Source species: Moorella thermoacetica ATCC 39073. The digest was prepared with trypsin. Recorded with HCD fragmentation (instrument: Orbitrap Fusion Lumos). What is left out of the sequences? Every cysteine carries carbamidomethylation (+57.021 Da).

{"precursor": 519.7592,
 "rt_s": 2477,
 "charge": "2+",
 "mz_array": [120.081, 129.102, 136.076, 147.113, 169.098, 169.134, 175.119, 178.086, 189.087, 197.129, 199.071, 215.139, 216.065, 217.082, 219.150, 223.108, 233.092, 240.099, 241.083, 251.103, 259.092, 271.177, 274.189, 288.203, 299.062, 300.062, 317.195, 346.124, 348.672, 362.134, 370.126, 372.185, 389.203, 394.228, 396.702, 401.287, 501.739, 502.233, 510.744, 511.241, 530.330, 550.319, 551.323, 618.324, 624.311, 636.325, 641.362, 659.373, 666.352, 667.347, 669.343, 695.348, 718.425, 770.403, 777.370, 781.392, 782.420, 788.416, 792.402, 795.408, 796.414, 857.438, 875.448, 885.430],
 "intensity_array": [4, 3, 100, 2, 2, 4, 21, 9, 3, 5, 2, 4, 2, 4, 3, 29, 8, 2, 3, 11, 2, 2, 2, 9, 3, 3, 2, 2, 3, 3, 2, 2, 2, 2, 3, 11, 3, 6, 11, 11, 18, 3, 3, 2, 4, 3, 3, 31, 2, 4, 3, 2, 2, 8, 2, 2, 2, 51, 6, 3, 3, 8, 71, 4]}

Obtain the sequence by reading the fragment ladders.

A neutral mass of 1037.504 Da follows from the precursor at m/z 519.7592 with charge 2+.

y ladder from the C-terminus, baseline water + proton = 19.018:
y1 175.119: +156.101 = R
y2 288.203: +113.084 = L/I
y3 401.287: +113.084 = L/I
y4 530.330: +129.043 = E
y5 659.373: +129.043 = E
y6 788.416: +129.043 = E
y7 875.448: +87.032 = S
What is left from the last y ion to MH+: 163.06 = Y

The peptide YSEEELIR is the match, with a theoretical mass of 1037.503 Da. The steps do not tell L from I, so the letters chosen there are not shown by the ladders.

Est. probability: 0.99
Identified fragments: {"Imm-Y": 136.076, "y7": 875.448, "y6": 788.416, "y5": 659.373, "a2": 223.108, "y1": 175.119, "y4": 530.330, "precursor-NH3 2+": 511.241, "y3": 401.287, "b2": 251.103, "y2": 288.203, "y6-H2O": 770.403, "y7-H2O": 857.438, "b2-H2O": 233.092, "int SE": 217.082, "y5-H2O": 641.362, "int SE-CO": 189.087, "b3-H2O": 362.134, "int EE-H2O": 241.083, "int EE": 259.092, "int SE-H2O": 199.071, "y2-NH3": 271.177, "int SEE": 346.124}